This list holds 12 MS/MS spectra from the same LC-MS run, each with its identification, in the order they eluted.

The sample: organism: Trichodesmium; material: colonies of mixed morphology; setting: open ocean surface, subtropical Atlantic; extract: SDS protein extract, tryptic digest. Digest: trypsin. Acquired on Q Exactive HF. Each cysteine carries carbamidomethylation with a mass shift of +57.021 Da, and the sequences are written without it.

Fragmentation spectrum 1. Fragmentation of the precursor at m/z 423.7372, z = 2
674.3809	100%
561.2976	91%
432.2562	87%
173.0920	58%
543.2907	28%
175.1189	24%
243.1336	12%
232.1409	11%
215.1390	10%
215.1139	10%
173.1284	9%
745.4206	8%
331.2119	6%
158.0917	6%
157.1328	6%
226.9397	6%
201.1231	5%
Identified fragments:
y1	175.1189
y2	232.1409
y3	331.2119
y4	432.2562
y5	561.2976
y6	674.3809
y7	745.4206
b2	173.0920
y1-NH3	158.0917
y2-NH3	215.1139
y5-H2O	543.2907
internal TV-CO	173.1284
internal TV	201.1231
internal LE-CO	215.1390
internal LE	243.1336
Call: TALETVGR
P(correct): 99%

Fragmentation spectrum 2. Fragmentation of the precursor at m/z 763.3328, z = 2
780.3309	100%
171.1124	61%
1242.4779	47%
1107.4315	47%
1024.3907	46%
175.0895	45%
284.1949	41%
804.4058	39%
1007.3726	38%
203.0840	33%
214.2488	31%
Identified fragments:
y7	780.3309
y9	1024.3907
y11	1242.4779
b2	171.1124
b3	284.1949
y9-NH3	1007.3726
y10-CH4SO	1107.4315
Call: GILAM(ox)DESNGTCNK
P(correct): 90%

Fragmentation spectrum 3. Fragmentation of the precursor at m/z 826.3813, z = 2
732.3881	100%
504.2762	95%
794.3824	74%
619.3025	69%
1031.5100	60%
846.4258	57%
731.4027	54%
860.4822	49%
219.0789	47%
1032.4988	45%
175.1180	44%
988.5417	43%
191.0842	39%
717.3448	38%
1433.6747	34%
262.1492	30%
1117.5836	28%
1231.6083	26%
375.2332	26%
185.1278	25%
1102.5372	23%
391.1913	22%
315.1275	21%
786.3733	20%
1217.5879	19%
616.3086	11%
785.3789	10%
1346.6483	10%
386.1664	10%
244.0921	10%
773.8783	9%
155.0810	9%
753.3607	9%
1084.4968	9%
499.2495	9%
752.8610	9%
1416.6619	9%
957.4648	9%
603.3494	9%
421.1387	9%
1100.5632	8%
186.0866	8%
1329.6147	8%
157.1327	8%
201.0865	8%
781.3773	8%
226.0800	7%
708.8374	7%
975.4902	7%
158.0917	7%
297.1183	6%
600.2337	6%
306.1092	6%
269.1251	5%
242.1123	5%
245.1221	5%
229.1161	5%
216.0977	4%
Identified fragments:
y1	175.1180
y2	262.1492
y3	375.2332
y4	504.2762
y5	619.3025
y6	732.3881
y7	860.4822
y8	988.5417
y9	1117.5836
y10	1231.6083
y10^2	616.3086
y11	1346.6483
y12	1433.6747
y12^2	717.3448
y13^2	752.8610
b2	219.0789
b3	306.1092
b4	421.1387
y1-NH3	158.0917
y2-NH3	245.1221
y9-NH3	1100.5632
y11-NH3	1329.6147
y12-NH3	1416.6619
y12-NH3^2	708.8374
b2-CH4SO	155.0810
b3-CH4SO	242.1123
a2	191.0842
precursor-CH4SO^2	794.3824
internal NE-CO	216.0977
internal NE-H2O	226.0800
internal LD	229.1161
internal NE	244.0921
y13^2 13C	753.3607
Call: M(ox)ASDNEQKLDELSR
P(correct): 99%

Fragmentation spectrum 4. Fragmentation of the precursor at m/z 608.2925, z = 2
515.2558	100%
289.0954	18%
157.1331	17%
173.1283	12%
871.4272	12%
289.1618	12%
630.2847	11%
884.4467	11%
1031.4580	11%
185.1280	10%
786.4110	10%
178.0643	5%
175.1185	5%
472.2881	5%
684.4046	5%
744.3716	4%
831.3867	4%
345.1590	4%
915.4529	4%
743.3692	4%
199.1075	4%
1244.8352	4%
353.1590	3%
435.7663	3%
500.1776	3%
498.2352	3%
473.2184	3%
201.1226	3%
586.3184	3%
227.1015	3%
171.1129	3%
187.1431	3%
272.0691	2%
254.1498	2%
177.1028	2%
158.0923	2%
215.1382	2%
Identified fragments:
y1	175.1185
y2	289.1618
y4	515.2558
y5	630.2847
y6	743.3692
y7	871.4272
y8	1031.4580
b2	185.1280
b3	345.1590
b4	473.2184
y1-NH3	158.0923
y4-NH3	498.2352
a2	157.1331
internal PE-CO	199.1075
internal PE	227.1015
internal CQ	289.0954
Call: ALCQLDPENR
P(correct): 99%

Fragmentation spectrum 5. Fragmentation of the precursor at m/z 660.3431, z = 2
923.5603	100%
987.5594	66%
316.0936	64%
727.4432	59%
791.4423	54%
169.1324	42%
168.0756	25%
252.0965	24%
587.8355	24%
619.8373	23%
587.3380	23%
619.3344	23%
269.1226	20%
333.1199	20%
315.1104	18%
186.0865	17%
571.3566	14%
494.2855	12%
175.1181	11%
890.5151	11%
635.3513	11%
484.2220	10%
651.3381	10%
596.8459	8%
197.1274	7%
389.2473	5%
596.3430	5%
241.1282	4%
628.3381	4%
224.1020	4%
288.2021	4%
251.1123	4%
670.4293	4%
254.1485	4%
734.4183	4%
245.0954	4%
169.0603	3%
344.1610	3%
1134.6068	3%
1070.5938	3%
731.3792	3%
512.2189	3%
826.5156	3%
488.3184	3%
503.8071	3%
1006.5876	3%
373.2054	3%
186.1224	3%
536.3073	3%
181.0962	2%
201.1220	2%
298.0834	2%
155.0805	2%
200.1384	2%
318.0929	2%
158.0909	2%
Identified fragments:
y1	175.1181
y2	288.2021
y3	389.2473
y4	488.3184
y5	635.3513
y6	734.4183
y7	791.4423
y8	890.5151
y9	987.5594
y9^2	494.2855
y10	1134.6068
b2	186.0865
b3	333.1199
y5-CH4SO	571.3566
y7-CH4SO	727.4432
y8-CH4SO	826.5156
y9-CH4SO	923.5603
y10-CH4SO	1070.5938
b2-H2O	168.0756
b2-NH3	169.0603
b3-CH4SO	269.1226
b3-H2O	315.1104
b3-NH3	316.0936
b5-NH3	512.2189
a2	158.0909
precursor-CH4SO^2	628.3381
precursor-H2O^2	651.3381
internal PV-CO	169.1324
internal PV	197.1274
internal VT	201.1220
internal M(ox)P	245.0954
internal PVG	254.1485
internal M(ox)PV	344.1610
Call: QGM(ox)PVGVM(ox)VTLR
P(correct): 99%

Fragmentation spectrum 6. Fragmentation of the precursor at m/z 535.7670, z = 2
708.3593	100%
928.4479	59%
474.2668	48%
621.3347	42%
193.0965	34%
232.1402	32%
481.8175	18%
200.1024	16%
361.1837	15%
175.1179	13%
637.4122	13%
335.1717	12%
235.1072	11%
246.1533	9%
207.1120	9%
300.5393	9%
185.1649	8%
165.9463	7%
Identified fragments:
y1	175.1179
y2	232.1402
y3	361.1837
y4	474.2668
y5	621.3347
y6	708.3593
y8	928.4479
b3	200.1024
internal SF-CO	207.1120
internal SF	235.1072
Call: AAGYSFIEGR
P(correct): 99%

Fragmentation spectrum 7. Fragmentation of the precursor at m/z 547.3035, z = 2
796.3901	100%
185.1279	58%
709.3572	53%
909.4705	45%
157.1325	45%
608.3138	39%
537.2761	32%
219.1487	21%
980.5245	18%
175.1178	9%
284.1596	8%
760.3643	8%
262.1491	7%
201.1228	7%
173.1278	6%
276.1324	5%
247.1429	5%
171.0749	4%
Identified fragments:
y1	175.1178
y2	262.1491
y4	537.2761
y5	608.3138
y6	709.3572
y7	796.3901
y8	909.4705
y9	980.5245
b2	185.1279
a2	157.1325
internal LS-CO	173.1278
internal LS	201.1228
internal FQ	276.1324
Call: LALSTAFQSR
P(correct): 99%

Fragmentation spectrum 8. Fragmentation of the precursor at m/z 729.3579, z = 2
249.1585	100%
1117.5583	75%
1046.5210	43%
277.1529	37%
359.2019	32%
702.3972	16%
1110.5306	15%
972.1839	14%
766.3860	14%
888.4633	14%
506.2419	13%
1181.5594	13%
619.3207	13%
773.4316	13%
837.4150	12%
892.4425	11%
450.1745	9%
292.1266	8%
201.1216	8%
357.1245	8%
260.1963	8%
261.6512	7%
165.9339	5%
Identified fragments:
y3	359.2019
y4	506.2419
y5	619.3207
y6	766.3860
y7	837.4150
y10	1110.5306
y11	1181.5594
b2	277.1529
y7-CH4SO	773.4316
y10-CH4SO	1046.5210
y11-CH4SO	1117.5583
a2	249.1585
internal YAG	292.1266
Call: IYAGTDAFLM(ox)PSR
P(correct): 99%

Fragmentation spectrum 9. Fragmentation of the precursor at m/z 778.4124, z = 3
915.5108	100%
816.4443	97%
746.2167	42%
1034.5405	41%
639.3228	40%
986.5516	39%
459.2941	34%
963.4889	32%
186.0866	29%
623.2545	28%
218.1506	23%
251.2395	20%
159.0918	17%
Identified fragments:
y2	218.1506
y4	459.2941
y7	816.4443
y8	915.5108
y9	986.5516
b5	639.3228
b9	963.4889
b10	1034.5405
internal QG	186.0866
Call: IM(ox)IHQPLGGAQGQAVDIEIQAK
P(correct): 90%

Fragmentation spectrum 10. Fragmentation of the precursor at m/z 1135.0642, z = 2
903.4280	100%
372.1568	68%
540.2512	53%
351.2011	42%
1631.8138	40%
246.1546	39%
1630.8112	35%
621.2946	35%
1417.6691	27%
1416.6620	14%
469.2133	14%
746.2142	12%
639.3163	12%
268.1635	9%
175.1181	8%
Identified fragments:
y1	175.1181
y2	246.1546
y5	621.2946
y8	903.4280
y13	1416.6620
y15	1630.8112
b3	372.1568
b4	469.2133
b5	540.2512
b6	639.3163
b16-NH3	1631.8138
internal PAV	268.1635
Call: (pyro)-QLM(ox)PAVTIGNTQIPANPYDAR
P(correct): 90%

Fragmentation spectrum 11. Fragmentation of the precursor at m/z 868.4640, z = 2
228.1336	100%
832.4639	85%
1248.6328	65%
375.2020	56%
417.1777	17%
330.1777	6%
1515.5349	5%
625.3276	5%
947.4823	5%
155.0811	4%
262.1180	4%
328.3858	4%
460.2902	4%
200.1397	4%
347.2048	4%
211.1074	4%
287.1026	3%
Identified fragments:
y7	832.4639
y8	947.4823
y11	1248.6328
b2	228.1336
b3	375.2020
b2-NH3	211.1074
b6-NH3	625.3276
a2	200.1397
a3	347.2048
internal PG	155.0811
internal NF	262.1180
internal PGFD	417.1777
Call: INFIPGFDPYIGNIR
P(correct): 90%

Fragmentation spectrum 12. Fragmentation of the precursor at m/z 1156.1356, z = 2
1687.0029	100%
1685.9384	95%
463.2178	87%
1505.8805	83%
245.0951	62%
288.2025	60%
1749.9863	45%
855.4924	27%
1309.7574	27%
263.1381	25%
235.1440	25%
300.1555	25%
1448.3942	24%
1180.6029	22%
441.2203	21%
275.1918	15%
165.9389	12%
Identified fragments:
y2	288.2025
y7	855.4924
y11	1309.7574
y13	1505.8805
y15	1749.9863
b2	263.1381
b4	463.2178
a2	235.1440
internal PM(ox)	245.0951
internal VEA	300.1555
Call: YVEAVPM(ox)PVLEVLPLIEDIR
P(correct): 90%